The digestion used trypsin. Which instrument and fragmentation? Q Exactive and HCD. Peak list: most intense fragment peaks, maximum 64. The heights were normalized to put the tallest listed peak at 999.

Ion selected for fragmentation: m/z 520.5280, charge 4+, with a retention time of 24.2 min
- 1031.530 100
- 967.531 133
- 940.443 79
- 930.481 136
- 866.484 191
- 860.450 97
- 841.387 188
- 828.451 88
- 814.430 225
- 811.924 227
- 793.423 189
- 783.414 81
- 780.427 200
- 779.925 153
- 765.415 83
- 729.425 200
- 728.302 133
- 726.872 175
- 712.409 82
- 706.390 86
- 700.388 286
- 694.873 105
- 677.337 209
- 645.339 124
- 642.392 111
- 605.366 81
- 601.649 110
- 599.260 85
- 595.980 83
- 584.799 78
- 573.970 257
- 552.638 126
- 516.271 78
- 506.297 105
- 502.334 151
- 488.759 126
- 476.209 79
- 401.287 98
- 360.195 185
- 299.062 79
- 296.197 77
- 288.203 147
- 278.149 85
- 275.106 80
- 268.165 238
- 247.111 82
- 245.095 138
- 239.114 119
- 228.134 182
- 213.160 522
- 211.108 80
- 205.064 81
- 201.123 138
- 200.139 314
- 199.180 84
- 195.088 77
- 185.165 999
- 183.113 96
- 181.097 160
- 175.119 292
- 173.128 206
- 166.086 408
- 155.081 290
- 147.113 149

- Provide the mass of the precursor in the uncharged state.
  Computed: 2078.083 Da. Method: (m/z − 1.00728) × 4.

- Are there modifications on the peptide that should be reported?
  Yes, namely oxidation on M3 and oxidation on M15.

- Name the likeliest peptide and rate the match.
  LVM(ox)PGLVNAHTHSGM(ox)TILR 99%

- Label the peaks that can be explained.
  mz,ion
175.119,y1
185.165,a2
213.160,b2
268.165,internal PGL
288.203,y2
296.197,b3-CH4SO
360.195,b3
401.287,y3
502.334,y4
516.271,y9²⁺
573.970,y16³⁺
584.799,y10²⁺
642.392,y6-CH4SO
645.339,y12-CH4SO²⁺
677.337,y12²⁺
694.873,y13-CH4SO²⁺
706.390,y6
726.872,y13²⁺
729.425,y7-CH4SO
779.925,y15-CH4SO²⁺
780.427,y15-CH4SO²⁺ iso1
783.414,y14²⁺
793.423,y7
811.924,y15²⁺
828.451,y16-CH4SO²⁺
860.450,y16²⁺
866.484,y8-CH4SO
930.481,y8
967.531,y9-CH4SO
1031.530,y9

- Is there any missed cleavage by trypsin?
  Zero missed sites.